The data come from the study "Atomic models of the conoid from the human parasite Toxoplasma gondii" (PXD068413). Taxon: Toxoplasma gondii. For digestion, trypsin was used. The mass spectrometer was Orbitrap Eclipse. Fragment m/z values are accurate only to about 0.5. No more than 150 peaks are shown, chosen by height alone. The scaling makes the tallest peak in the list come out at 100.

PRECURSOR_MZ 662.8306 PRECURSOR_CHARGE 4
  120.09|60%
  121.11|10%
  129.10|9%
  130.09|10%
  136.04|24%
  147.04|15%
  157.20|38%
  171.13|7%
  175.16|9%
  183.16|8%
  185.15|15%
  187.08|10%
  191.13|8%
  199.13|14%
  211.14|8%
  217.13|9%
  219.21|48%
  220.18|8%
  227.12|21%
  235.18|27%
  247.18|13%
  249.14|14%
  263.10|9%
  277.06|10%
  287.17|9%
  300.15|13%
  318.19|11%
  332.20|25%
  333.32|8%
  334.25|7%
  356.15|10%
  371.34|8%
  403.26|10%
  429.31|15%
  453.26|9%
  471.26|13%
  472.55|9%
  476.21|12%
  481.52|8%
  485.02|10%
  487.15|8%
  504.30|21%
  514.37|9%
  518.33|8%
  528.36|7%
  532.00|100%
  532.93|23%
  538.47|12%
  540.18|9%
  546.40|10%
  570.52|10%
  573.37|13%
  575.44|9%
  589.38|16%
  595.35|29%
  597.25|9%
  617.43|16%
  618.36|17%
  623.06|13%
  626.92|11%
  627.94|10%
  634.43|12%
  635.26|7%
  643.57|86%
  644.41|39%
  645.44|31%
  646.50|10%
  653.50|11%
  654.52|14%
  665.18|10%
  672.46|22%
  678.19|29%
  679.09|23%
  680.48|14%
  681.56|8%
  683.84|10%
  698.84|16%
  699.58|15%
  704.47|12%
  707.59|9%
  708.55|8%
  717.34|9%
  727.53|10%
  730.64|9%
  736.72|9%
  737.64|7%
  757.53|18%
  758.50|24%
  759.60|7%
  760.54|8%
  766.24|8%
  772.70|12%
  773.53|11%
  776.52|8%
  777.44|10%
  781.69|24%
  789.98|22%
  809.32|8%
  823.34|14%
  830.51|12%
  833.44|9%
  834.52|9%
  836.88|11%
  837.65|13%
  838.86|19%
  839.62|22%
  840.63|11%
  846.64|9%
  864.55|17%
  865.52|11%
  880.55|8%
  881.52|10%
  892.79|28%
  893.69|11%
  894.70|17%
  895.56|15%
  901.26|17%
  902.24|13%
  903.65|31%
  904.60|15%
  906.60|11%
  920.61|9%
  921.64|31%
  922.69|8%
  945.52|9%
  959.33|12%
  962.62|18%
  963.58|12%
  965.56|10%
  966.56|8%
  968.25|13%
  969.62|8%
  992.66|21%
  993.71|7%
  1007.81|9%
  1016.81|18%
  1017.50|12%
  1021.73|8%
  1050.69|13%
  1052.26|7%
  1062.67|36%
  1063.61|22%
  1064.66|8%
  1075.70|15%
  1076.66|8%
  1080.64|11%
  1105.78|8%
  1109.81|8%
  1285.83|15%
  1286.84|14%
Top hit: FVAIDAPEEDFEPLLEEDKEGKK, firm, 99%
Stretches of unproven order: F1-V2, F11-E12, P13-L14, K19-E20, G21-K22
Peak labels: 120.09 (imm. F), 147.04 (y1), 219.21 (a2), 247.18 (b2), 318.19 (b3), 332.20 (y3), 518.33 (a5), 528.36 (b5-H2O), 546.40 (b5), 589.38 (y5), 617.43 (b6), 643.57 (y11++), 704.47 (y6), 781.69 (y13++), 833.44 (y7), 838.86 (y14++), 903.65 (y15++), 962.62 (y8), 963.58 (y8 iso1), 968.25 (y16++), 1016.81 (y17++), 1021.73 (b18-H2O++), 1052.26 (y18++), 1075.70 (y9), 1076.66 (y9 iso1), 1109.81 (y19++), 1285.83 (y11), 1286.84 (y11 iso1)